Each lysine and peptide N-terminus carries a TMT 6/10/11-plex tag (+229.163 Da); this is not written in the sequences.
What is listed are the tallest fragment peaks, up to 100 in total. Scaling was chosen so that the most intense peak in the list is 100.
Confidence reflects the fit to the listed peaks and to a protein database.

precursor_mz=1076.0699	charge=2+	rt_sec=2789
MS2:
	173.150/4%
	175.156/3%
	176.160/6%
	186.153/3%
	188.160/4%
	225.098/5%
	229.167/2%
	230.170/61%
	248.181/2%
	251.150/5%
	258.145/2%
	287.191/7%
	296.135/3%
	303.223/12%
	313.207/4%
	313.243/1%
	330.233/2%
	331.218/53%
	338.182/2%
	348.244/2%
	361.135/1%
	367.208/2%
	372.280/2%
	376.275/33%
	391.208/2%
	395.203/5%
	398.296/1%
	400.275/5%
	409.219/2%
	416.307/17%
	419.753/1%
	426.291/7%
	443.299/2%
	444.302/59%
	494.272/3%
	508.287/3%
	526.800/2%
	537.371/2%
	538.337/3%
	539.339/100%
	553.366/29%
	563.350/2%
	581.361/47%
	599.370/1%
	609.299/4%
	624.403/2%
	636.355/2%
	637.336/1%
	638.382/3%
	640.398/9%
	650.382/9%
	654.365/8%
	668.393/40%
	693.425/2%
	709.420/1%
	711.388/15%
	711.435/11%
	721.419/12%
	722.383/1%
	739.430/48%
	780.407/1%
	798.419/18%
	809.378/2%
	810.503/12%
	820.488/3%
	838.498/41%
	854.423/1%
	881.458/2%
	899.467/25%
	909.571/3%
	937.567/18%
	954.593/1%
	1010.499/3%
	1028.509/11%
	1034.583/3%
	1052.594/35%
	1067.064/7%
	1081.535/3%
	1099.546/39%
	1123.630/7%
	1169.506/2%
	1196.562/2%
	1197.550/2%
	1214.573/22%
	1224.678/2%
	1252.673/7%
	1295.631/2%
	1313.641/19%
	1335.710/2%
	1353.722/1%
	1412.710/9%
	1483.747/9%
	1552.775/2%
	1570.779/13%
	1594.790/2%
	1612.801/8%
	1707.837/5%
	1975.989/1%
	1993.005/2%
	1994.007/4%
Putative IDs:
  TLHSAVVDAETSGDYK, probability 0.99
Modifications: only the fixed ones
Chemical formula: C88[13C]8H153N21[15N]2O32
Calculated monoisotopic mass: 2150.1261 Da
Intensity explained: 91%
Bond coverage: 15 of 15
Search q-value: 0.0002
From protein: Annexin B10 (AnxB10, P22465)
Residues whose order the peaks leave open: none
Peak identities: y1 at 376.275; y2 at 539.339; y3 at 654.365; y4 at 711.388; y5 at 798.419; y6 at 899.467; y7 at 1028.509; y8 at 1099.546; y9 at 1214.573; y10 at 1313.641; y11 at 1412.710; y12 at 1483.747; y13 at 1570.779; y14 at 1707.837; y14^2 at 854.423; b1 at 331.218; b2 at 444.302; b3 at 581.361; b4 at 668.393; b5 at 739.430; b6 at 838.498; b7 at 937.567; b8 at 1052.594; b8^2 at 526.800; b9 at 1123.630; b10 at 1252.673; b11 at 1353.722; b14 at 1612.801; y3-H2O at 636.355; y3-NH3 at 637.336; y5-H2O at 780.407; y6-H2O at 881.458; y7-H2O at 1010.499; y8-H2O at 1081.535; y9-H2O at 1196.562; y9-NH3 at 1197.550; y10-H2O at 1295.631; y13-H2O at 1552.775; b2-H2O at 426.291; b3-H2O at 563.350; b4-H2O at 650.382; b5-H2O at 721.419; b6-H2O at 820.488; b8-H2O at 1034.583; b11-H2O at 1335.710; b14-H2O at 1594.790; a1 at 303.223; a2 at 416.307; a3 at 553.366; a4 at 640.398; a5 at 711.435; a6 at 810.503; a7 at 909.571; a10 at 1224.678; p-H2O^2 at 1067.064; internal-HS at 225.098; internal-LH at 251.150; internal-SAV at 258.145; internal-HSA at 296.135; internal-LHS at 338.182; internal-TSGD at 361.135; internal-HSAV at 395.203; internal-LHSA at 409.219; whole tag at 230.170

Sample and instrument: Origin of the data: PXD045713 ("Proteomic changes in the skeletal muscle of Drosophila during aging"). Source species: Drosophila melanogaster. Sample conditions: run type: fraction series; strain: w1118; material: thorax (skeletal muscle), male; mixed conditions: age 1 week and 8 weeks; fraction: 12. Proteins were digested with trypsin. The measurements used Orbitrap Fusion as the mass spectrometer and HCD for fragmentation.